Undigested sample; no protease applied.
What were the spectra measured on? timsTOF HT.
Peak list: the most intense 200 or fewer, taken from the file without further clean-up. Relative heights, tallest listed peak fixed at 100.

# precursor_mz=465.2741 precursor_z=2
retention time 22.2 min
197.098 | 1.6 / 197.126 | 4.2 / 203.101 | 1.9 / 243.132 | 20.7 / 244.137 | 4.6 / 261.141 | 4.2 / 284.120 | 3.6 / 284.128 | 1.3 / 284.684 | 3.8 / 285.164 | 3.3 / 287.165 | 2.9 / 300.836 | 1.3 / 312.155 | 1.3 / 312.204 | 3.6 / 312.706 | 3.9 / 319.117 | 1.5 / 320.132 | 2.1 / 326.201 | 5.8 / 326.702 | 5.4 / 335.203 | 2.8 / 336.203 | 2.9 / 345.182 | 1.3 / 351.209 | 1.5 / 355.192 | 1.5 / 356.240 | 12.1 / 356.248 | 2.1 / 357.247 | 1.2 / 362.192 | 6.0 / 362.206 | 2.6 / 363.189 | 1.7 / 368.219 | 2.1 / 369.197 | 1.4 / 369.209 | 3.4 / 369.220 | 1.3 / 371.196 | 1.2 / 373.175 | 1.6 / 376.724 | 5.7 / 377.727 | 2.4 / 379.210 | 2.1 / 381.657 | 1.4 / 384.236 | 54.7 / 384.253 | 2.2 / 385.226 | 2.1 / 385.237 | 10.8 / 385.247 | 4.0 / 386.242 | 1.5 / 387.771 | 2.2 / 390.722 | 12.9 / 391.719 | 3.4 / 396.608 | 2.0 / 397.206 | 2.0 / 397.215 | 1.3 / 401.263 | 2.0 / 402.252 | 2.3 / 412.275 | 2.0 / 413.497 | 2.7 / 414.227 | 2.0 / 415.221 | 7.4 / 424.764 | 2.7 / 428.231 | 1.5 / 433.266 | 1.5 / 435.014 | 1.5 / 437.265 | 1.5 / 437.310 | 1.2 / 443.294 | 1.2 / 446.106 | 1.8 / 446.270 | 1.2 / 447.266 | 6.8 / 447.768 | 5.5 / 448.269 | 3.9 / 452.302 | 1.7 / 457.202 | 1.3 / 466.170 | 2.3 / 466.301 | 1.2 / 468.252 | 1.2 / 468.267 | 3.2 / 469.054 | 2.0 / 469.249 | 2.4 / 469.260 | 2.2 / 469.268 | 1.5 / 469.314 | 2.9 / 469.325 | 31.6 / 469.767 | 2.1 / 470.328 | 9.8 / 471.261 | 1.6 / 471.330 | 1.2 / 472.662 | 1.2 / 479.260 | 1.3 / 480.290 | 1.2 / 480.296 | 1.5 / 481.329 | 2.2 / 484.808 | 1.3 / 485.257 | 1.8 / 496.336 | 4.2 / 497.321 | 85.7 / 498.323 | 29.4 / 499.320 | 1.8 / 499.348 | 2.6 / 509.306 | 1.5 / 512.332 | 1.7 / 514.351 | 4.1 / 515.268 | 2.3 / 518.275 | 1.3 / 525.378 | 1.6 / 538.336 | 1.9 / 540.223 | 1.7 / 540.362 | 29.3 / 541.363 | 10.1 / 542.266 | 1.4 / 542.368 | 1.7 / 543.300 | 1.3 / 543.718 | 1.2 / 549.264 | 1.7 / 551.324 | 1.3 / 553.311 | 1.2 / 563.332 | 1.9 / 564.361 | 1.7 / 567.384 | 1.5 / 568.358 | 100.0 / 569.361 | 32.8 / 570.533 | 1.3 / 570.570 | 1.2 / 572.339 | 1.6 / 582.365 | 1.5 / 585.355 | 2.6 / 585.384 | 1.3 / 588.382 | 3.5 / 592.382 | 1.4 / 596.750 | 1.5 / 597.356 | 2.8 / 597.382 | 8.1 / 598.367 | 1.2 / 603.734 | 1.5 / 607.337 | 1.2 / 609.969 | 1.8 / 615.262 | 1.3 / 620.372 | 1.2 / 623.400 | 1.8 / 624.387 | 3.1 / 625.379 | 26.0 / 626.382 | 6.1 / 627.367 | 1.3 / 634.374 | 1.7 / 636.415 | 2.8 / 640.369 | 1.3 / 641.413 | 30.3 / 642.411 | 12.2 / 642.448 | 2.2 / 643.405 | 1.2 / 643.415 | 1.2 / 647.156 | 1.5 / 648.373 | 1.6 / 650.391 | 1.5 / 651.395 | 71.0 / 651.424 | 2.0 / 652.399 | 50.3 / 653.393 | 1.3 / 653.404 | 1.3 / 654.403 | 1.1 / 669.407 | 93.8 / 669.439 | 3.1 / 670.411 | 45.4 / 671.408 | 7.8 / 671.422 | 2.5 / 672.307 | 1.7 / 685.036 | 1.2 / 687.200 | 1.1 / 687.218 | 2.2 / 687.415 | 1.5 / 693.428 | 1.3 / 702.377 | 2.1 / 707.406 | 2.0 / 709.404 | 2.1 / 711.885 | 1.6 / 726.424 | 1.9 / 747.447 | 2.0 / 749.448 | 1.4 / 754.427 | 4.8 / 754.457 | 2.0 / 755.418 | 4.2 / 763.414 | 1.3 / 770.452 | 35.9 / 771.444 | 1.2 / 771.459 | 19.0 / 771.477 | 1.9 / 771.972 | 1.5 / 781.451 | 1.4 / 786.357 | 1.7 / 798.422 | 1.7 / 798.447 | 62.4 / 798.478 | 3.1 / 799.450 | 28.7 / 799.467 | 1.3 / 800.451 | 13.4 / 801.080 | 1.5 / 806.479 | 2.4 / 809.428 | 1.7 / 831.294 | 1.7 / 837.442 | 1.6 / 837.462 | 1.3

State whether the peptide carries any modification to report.
The answer is no.

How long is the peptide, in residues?
9 residues long.

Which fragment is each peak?
y2 +EL (261.141), y3 +T (362.192), b3 +RGA (285.164), b4 +V (384.236), b5 +I (497.321), b6 +A (568.358), b6(2+) (284.684), b7 +T (669.407), b7(2+) (335.203), b8 +E (798.447), y2-18 (243.132), y4-18 (415.221), y6-18 (627.367), y8-18 (755.418), b5-17 (480.290), b6-17 (551.324), b7-18 (651.395), b7-18(2+) (326.201), b8-18(2+) (390.722), a4 (356.240), a5 (469.325), a6 (540.362), a7 (641.413), a8 (770.452), int(VIAT) (385.247), y2-18 13C (244.137), b4 13C (385.237), b4 13C2 (386.242), a5 13C (470.328), a5 13C2 (471.330), b5 13C (498.323), a6 13C (541.363), a6 13C2 (542.368), b6 13C (569.361), a7 13C (642.411), a7 13C2 (643.415), b7-18 13C (652.399), b7-18 13C2 (653.404), b7-18 13C3 (654.403), b7 13C (670.411), a8 13C (771.459), b8 13C (799.450), b8 13C2 (800.451)

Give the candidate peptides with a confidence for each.
#1 RGAVIATEL 0.99

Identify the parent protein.
Eukaryotic translation initiation factor 3 subunit D (Eif3d, O70194), residues 417 to 425.

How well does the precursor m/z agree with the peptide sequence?
The calculated m/z comes out at 465.2744, for an error of -0.6 ppm.

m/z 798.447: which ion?
Ion b8 is the peak at m/z 798.447: the first 8 residues (RGAVIATE), charge 1+.